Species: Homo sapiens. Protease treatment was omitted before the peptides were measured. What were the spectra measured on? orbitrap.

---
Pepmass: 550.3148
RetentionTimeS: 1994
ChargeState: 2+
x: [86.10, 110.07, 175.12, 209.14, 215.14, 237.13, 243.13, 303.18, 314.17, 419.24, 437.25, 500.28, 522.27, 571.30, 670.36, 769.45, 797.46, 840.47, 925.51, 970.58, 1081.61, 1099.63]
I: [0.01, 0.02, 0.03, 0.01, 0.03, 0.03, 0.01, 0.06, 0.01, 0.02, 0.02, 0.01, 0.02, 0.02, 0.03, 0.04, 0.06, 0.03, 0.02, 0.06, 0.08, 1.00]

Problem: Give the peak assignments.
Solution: prec at 1099.63, y2 at 303.18, b7 at 797.46, y8 at 970.58, y5-NH3 at 670.36, a2 at 215.14, y1 at 175.12, y7-NH3 at 840.47, y4-NH3 at 571.30, b8 at 925.51, b2 at 243.13, imm(L/I) at 86.10, b3 at 314.17

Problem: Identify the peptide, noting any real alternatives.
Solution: ELAVVREQR
Certainty: 0.99
Other possibilities: -